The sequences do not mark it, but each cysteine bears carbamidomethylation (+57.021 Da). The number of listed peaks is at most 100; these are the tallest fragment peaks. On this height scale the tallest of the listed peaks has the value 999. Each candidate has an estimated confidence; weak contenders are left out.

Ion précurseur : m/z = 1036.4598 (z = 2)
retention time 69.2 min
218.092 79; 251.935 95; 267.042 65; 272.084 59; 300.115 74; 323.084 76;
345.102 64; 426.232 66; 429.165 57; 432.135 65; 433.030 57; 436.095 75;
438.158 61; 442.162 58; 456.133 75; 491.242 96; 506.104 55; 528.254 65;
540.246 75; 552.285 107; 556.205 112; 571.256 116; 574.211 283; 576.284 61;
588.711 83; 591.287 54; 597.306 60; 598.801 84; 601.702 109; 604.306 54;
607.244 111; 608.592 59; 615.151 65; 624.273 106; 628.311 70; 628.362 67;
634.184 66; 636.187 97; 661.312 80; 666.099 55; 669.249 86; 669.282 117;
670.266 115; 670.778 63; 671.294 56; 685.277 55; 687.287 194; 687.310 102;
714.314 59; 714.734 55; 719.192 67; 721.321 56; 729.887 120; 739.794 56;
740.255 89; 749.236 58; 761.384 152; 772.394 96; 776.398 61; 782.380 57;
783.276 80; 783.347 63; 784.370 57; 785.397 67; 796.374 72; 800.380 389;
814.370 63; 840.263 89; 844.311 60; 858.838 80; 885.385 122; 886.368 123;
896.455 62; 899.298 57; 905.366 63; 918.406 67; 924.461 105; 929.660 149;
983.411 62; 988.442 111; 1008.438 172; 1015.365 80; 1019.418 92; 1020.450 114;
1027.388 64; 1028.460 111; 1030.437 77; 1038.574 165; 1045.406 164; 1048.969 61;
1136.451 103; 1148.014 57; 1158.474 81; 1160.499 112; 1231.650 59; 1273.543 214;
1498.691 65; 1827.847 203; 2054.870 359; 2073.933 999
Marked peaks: [(528.254, "y4"), (885.385, "y7"), (1045.406, "y8"), (1158.474, "y9"), (1498.691, "y12"), (814.370, "y13++"), (574.211, "b6"), (687.287, "b7"), (800.380, "b8"), (624.273, "y5-H2O"), (1027.388, "y8-H2O"), (556.205, "b6-H2O"), (669.282, "b7-H2O"), (670.266, "b7-NH3"), (782.380, "b8-H2O"), (783.347, "b8-NH3")]
Best hit: GGNDTEIINLCNENSM(ox)FK
Chance of being right: 0.90
PTMs: oxidation on M16 | Molecular formula: C84H134N24O33S2 | Calculated monoisotopic mass: 2070.8987 Da | Matched intensity: 20% | Backbone bonds with an ion: 8 of 17 | Source protein: Probable clathrin heavy chain (chc1, Q10161) | Precursor neutral mass: 2070.905 Da

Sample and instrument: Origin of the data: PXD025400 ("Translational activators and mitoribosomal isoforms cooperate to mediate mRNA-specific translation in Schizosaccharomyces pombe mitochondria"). Sample species: Schizosaccharomyces pombe 927. Conditions of this sample: material: mitochondria; extract: anti-cMyc immunoprecipitate. The protease here was trypsin. Analysis was carried out on timsTOF Pro.